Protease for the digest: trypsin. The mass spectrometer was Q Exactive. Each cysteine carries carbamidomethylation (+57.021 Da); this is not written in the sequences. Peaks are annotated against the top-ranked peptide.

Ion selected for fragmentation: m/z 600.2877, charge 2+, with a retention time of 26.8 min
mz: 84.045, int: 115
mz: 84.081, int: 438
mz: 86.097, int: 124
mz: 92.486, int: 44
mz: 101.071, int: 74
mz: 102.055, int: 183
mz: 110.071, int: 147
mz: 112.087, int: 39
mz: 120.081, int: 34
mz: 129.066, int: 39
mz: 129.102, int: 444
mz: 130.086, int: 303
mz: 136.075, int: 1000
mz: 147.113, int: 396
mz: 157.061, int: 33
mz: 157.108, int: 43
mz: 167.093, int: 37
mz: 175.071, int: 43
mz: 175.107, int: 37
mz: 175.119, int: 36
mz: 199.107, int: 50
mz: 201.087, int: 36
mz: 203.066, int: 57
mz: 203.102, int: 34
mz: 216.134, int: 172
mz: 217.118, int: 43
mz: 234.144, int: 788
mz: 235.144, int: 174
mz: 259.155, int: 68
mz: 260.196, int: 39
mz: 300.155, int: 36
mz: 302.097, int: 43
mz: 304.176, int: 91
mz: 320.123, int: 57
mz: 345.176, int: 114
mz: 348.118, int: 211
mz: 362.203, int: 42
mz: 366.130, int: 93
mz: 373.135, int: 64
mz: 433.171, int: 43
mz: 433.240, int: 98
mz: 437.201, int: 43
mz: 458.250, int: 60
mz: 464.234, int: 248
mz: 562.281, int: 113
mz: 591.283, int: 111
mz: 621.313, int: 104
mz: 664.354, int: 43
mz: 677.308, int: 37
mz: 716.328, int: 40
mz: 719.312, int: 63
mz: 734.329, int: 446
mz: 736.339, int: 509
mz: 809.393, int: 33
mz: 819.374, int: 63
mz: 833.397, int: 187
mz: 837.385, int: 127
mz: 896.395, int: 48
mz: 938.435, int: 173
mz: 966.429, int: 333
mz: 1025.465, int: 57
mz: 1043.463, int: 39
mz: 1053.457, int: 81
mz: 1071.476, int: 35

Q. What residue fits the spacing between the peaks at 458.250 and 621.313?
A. A difference of 163.063 is observed; it matches tyrosine (Y), residue mass 163.063.

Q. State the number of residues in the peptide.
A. The peptide has 10 residues.

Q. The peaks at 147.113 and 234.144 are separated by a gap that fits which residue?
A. The match is serine (S): gap 87.031, residue mass 87.032.

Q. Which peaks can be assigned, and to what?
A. y1 +K (147.113); y2 +S (234.144); y4 +TE (464.234); y8 (896.395); y9 +F (1043.463); b2 +RF (304.176); b4 +PG (458.250); b5 +Y (621.313); b6 +D (736.339); b7 +T (837.385); b8 +E (966.429); b9 +S (1053.457); y1-H2O (129.102); y1-NH3 (130.086); y2-H2O (216.134); y2-NH3 (217.118); y3-H2O (345.176); b6-NH3 (719.312); b7-H2O (819.374); a7 (809.393); a8 (938.435); a9 (1025.465); precursor-H2O++ (591.283); int PGYD (433.171); immonium E-H2O (84.045); immonium K-NH3 (84.081); immonium E (102.055); immonium R-NH3 (112.087); immonium F (120.081); immonium Y (136.075)

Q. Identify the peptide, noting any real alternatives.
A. RFPGYDTESK [firm]

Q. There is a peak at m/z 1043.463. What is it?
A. The ion y9 accounts for m/z 1043.463: the last 9 residues (FPGYDTESK), charge 1+.

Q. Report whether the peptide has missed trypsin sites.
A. 1 missed, following R1.

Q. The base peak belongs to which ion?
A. m/z 136.075 is immonium Y: the immonium ion of tyrosine.